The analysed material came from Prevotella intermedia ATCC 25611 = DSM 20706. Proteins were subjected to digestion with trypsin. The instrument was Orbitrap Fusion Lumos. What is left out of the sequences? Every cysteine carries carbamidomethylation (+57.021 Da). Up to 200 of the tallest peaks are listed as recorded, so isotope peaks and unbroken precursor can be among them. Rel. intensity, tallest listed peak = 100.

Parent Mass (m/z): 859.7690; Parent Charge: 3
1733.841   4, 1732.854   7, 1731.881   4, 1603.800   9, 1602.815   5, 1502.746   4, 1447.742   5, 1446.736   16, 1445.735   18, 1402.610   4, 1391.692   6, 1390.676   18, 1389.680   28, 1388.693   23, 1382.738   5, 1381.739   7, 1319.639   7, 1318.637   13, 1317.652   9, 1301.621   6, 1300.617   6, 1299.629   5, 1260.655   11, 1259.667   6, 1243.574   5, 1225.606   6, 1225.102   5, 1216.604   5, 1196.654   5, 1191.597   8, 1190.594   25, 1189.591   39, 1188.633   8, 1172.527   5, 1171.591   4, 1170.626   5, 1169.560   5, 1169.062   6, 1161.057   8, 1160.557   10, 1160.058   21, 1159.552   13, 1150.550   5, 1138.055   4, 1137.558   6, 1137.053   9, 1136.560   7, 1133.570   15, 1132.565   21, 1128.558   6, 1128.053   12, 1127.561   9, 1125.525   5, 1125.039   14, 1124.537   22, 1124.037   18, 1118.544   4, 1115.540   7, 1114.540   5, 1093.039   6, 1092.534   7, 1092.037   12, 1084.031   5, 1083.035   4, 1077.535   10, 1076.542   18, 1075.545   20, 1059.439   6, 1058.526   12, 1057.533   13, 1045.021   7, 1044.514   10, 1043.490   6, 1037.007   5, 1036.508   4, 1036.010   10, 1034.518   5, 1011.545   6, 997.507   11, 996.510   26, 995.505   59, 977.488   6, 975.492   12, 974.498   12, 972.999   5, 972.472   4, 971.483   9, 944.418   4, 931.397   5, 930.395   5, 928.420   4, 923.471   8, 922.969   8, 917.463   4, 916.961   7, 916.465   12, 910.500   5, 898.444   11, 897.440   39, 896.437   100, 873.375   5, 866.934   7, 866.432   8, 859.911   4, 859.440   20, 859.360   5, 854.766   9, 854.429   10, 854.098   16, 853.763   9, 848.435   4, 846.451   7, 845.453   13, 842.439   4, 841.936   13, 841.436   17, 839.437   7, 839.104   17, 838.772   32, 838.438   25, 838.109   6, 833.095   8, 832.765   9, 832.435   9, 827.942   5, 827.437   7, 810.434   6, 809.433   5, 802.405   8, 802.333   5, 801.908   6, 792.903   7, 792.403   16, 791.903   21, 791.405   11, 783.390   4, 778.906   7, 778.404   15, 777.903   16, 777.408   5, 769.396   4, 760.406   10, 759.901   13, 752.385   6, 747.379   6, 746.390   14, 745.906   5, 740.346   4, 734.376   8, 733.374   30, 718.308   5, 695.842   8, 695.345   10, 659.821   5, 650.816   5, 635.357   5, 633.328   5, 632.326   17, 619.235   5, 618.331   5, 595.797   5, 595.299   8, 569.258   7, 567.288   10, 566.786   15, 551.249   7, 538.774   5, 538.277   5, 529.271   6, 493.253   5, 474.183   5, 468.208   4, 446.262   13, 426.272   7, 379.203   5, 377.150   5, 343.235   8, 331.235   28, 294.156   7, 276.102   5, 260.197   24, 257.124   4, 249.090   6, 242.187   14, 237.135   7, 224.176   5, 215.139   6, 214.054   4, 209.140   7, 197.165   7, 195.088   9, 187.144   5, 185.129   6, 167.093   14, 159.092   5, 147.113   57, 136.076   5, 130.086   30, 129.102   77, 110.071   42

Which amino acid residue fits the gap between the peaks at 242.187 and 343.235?
The difference is 101.048, which corresponds to threonine (T), residue mass 101.048.

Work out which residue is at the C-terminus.
The residue is lysine (K).

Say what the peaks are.
m/z 147.113: y1 +K
m/z 260.197: y2 +L
m/z 331.235: y3 +A
m/z 446.262: y4 +D
m/z 632.326: y6 +GE
m/z 733.374: y7 +T
m/z 896.437: y8 +Y
m/z 995.505: y9 +V
m/z 1132.565: y10 +H
m/z 566.786: y10++
m/z 1189.591: y11 +G
m/z 595.299: y11++
m/z 1318.637: y12 +Q[Deamidated]
m/z 659.821: y12++
m/z 1389.680: y13 +A
m/z 1502.746: y14 +I
m/z 1603.800: y15 +T
m/z 802.405: y15++
m/z 1732.854: y16 +E
m/z 916.465: y17++ +V
m/z 1044.514: y19++ +QQ
m/z 1225.102: y22++ +LTM[Oxidation]
m/z 242.187: b2 +KL
m/z 343.235: b3 +T
m/z 618.331: b5 +M[Oxidation]Q
m/z 746.390: b6 +Q
m/z 845.453: b7 +V
m/z 974.498: b8 +E
m/z 1075.545: b9 +T
m/z 538.277: b9++
m/z 1188.633: b10 +I
m/z 1259.667: b11 +A
m/z 1445.735: b13 +Q[Deamidated]G
m/z 791.903: b14++ +H
m/z 841.436: b15++ +V
m/z 922.969: b16++ +Y
m/z 1124.037: b20++
m/z 1159.552: b21++ +A
m/z 129.102: y1-H2O
m/z 130.086: y1-NH3
m/z 977.488: y9-H2O
m/z 1115.540: y10-NH3
m/z 1300.617: y12-H2O
m/z 650.816: y12-H2O++
m/z 971.483: y18-H2O++
m/z 1036.010: y19-NH3++
m/z 1160.058: y21-NH3++
m/z 224.176: b2-H2O
m/z 426.272: b4-CH4SO
m/z 910.500: b8-CH4SO
m/z 1011.545: b9-CH4SO
m/z 1057.533: b9-H2O
m/z 529.271: b9-H2O++
m/z 1170.626: b10-H2O
m/z 1381.739: b13-CH4SO
m/z 783.390: b14-NH3++
m/z 832.435: b15-H2O++
m/z 1150.550: b21-H2O++
m/z 838.438: precursor-CH4SO+++
m/z 853.763: precursor-H2O+++
m/z 854.098: precursor-NH3+++
m/z 167.093: GH-CO internal
m/z 185.129: IA internal
m/z 187.144: LT-CO internal
m/z 195.088: GH internal
m/z 209.140: HV-CO internal
m/z 215.139: LT internal
m/z 237.135: HV internal
m/z 249.090: TM[Oxidation] internal
m/z 257.124: QQ internal
m/z 276.102: M[Oxidation]Q internal
m/z 294.156: GHV internal
m/z 377.150: TM[Oxidation]Q internal
m/z 110.071: imm. H
m/z 136.076: imm. Y
m/z 538.774: b9++ M+1
m/z 567.288: y10++ M+1
m/z 595.797: y11++ M+1
m/z 633.328: y6 M+1
m/z 734.376: y7 M+1
m/z 792.403: b14++ M+1
m/z 792.903: b14++ M+2
m/z 838.772: precursor-CH4SO+++ M+1
m/z 839.104: precursor-CH4SO+++ M+2
m/z 839.437: precursor-CH4SO+++ M+3
m/z 841.936: b15++ M+1
m/z 842.439: b15++ M+2
m/z 846.451: b7 M+1
m/z 854.429: precursor-NH3+++ M+1
m/z 854.766: precursor-NH3+++ M+2
m/z 897.440: y8 M+1
m/z 898.444: y8 M+2
m/z 916.961: y17++ M+1
m/z 917.463: y17++ M+2
m/z 923.471: b16++ M+1
m/z 996.510: y9 M+1
m/z 997.507: y9 M+2
m/z 1036.508: y19-NH3++ M+1
m/z 1037.007: y19-NH3++ M+2
m/z 1045.021: y19++ M+1
m/z 1076.542: b9 M+1
m/z 1124.537: b20++ M+1
m/z 1125.039: b20++ M+2
m/z 1133.570: y10 M+1
m/z 1160.557: y21-NH3++ M+1
m/z 1161.057: y21-NH3++ M+2
m/z 1190.594: y11 M+1
m/z 1191.597: y11 M+2
m/z 1225.606: y22++ M+1
m/z 1301.621: y12-H2O M+1
m/z 1319.639: y12 M+1
m/z 1382.738: b13-CH4SO M+1
m/z 1390.676: y13 M+1
m/z 1391.692: y13 M+2
m/z 1446.736: b13 M+1
m/z 1447.742: b13 M+2

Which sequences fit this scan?
KLTM[Oxidation]QQVETIAQ[Deamidated]GHVYTGEDALK [99%]

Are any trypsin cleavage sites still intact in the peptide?
It contains 1, located after K1.

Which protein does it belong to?
Signal peptide peptidase SppA (sppA, A0AAJ3RRQ2), residues 478 to 500; it is shared, with other genes numbering 2.

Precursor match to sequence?
The calculated value is m/z 859.7670, and the resulting error is +2.3 ppm.

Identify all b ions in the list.
b2, b3, b5, b6, b7, b8, b9, b10, b11, b13, b14, b15, b16, b20 and b21.